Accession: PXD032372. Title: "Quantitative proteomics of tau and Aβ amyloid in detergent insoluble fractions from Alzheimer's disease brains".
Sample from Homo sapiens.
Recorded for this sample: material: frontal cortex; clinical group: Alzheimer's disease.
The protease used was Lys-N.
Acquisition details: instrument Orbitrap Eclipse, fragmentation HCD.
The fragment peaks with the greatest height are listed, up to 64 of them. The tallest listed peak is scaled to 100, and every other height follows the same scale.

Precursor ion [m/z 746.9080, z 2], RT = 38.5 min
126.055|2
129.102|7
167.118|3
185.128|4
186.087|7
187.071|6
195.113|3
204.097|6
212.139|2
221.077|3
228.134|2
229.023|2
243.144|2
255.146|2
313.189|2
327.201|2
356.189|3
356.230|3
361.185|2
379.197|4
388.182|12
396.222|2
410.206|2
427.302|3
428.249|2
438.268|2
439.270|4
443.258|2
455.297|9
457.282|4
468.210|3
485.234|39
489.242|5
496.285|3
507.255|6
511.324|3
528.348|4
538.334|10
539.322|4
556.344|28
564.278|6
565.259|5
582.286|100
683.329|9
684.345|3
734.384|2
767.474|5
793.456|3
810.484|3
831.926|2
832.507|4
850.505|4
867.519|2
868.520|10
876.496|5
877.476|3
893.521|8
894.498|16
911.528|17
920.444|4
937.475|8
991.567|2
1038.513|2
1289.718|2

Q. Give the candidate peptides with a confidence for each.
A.
- KNIVTPR[Deamidated]TPPPSQG (90%)

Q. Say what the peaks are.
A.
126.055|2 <?>
129.102|7 <?>
167.118|3 <int(PP-CO)>
185.128|4 <?>
186.087|7 <y2-H2O>
187.071|6 <y2-NH3>
195.113|3 <int(PP)>
204.097|6 <y2>
212.139|2 <?>
221.077|3 <?>
228.134|2 <int(NI)>
229.023|2 <?>
243.144|2 <b2>
255.146|2 <int(PR[Deamidated])>
313.189|2 <?>
327.201|2 <int(NIV)>
356.189|3 <int(TPR[Deamidated])>
356.230|3 <b3>
361.185|2 <?>
379.197|4 <int(PPPS)>
388.182|12 <y4>
396.222|2 <?>
410.206|2 <int(PPSQ)>
427.302|3 <a4>
428.249|2 <int(NIVT)>
438.268|2 <b4-NH3>
439.270|4 <?>
443.258|2 <?>
455.297|9 <b4>
457.282|4 <?>
468.210|3 <y5-NH3>
485.234|39 <y5>
489.242|5 <?>
496.285|3 <b9-NH3++>
507.255|6 <int(PPPSQ)>
511.324|3 <?>
528.348|4 <a5>
538.334|10 <b5-H2O>
539.322|4 <b5-NH3>
556.344|28 <b5>
564.278|6 <y6-H2O>
565.259|5 <y6-NH3>
582.286|100 <y6>
683.329|9 <y7>
684.345|3 <?>
734.384|2 <?>
767.474|5 <?>
793.456|3 <b7-NH3>
810.484|3 <b7>
831.926|2 <?>
832.507|4 <?>
850.505|4 <?>
867.519|2 <?>
868.520|10 <?>
876.496|5 <?>
877.476|3 <?>
893.521|8 <b8-H2O>
894.498|16 <b8-NH3>
911.528|17 <b8>
920.444|4 <y9-NH3>
937.475|8 <y9>
991.567|2 <?>
1038.513|2 <y10>
1289.718|2 <b12>

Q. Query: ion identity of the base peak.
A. The annotation at m/z 582.286 is y6, which stands for the last 6 residues (PPPSQG), charge 1+.

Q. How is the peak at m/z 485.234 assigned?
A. The m/z 485.234 peak is y5, meaning the last 5 residues (PPSQG), charge 1+.